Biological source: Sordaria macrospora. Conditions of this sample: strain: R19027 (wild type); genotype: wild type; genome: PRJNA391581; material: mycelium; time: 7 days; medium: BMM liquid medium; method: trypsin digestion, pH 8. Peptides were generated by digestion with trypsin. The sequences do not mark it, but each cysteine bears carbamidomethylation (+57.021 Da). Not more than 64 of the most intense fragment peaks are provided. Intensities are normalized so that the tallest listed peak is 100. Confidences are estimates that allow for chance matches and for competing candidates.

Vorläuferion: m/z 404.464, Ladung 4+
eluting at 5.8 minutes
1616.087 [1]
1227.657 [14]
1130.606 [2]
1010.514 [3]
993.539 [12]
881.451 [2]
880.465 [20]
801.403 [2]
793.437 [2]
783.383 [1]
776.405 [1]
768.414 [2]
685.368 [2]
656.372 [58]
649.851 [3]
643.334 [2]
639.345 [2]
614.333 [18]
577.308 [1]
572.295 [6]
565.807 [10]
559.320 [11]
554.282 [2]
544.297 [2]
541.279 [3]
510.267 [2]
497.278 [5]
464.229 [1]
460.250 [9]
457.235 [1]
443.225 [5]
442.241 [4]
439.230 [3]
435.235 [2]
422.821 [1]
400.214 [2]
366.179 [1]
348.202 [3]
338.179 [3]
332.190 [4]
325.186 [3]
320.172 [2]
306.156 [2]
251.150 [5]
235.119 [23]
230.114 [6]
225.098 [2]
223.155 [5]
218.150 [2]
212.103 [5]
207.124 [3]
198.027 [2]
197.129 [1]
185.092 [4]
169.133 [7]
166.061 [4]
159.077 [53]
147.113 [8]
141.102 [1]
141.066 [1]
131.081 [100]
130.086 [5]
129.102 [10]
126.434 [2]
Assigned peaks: 147.113: y1 +K, 218.150: y2 +A, 332.190: y3 +N, 460.250: y4 +Q, 559.320: y5 +V, 656.372: y6 +P, 793.437: y7 +H, 880.465: y8 +S, 993.539: y9 +I, 497.278: y9(2+), 1130.606: y10 +H, 565.807: y10(2+), 1227.657: y11 +P, 614.333: y11(2+), 649.851: y12(2+) +A, 685.368: y13(2+) +A, 159.077: b2 +SA, 129.102: y1-H2O, 130.086: y1-NH3, 442.241: y4-H2O, 443.225: y4-NH3, 639.345: y6-NH3, 776.405: y7-NH3, 141.066: b2-H2O, 131.081: a2, 169.133: internal-PV-CO, 197.129: internal-PV, 207.124: internal-PH-CO, 212.103: internal-ASA-H2O, 223.155: internal-HI-CO, 225.098: internal-SH, 230.114: internal-ASA, 235.119: internal-PH, 251.150: internal-HI, 306.156: internal-APH, 325.186: internal-PVQ, 348.202: internal-PHI, 435.235: internal-PHIS, 439.230: internal-PVQN, 510.267: internal-PVQNA, 572.295: internal-PHISH
Candidates: {"SASAAPHISHPVQNAK": 0.99}
Molecular formula: C69H111N23O22; Bonds covered: 14 of 15; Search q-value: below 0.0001; Protein: Uncharacterized protein (SMACR_02148, A0A8S8ZWF9); Protein positions: 222-237; Species: Sordaria macrospora; Observed mass: 1613.827 Da